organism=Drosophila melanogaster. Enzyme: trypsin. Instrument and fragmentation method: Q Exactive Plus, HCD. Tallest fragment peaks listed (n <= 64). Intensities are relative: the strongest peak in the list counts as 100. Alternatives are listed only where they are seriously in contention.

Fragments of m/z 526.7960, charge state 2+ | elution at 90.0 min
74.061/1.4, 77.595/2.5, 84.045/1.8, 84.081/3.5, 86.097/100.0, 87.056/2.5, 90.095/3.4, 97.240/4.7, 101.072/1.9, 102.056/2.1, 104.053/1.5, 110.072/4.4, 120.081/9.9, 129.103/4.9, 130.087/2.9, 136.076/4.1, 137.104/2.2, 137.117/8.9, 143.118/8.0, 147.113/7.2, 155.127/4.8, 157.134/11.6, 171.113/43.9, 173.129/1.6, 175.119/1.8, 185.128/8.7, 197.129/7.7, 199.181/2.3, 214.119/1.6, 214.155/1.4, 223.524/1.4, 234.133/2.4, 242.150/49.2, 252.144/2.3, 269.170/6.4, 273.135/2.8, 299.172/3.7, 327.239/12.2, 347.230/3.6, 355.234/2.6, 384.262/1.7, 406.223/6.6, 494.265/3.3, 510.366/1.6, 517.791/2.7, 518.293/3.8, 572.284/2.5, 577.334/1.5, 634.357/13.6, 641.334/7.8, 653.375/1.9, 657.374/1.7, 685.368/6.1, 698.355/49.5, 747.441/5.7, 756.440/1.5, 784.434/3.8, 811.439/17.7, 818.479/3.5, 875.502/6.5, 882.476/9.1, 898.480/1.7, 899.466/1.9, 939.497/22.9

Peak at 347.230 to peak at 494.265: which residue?
They sit 147.035 apart, and that matches methionine (M) with oxidation (residue mass 147.035).

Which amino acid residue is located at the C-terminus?
Lysine, written K.

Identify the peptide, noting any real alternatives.
LGALGFM[Oxidation]SLK
How sure: firm, 99%

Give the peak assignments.
84.08: imm(K-NH3)
86.10: imm(L/I)
104.05: imm(M)
120.08: imm(F)
129.10: y_1-H2O
130.09: y_1-NH3
143.12: a_2
147.11: y_1
157.13: AL-CO internal
171.11: b_2
185.13: AL internal
214.16: a_3
242.15: b_3
299.17: GALG internal
327.24: a_4
347.23: y_3
355.23: b_4
406.22: y_7++
494.27: y_4
517.79: precursor-H2O++
577.33: y_5-CH4SO
634.36: y_6-CH4SO
641.33: y_5
698.36: y_6
747.44: y_7-CH4SO
811.44: y_7
818.48: y_8-CH4SO
875.50: y_9-CH4SO
882.48: y_8
939.50: y_9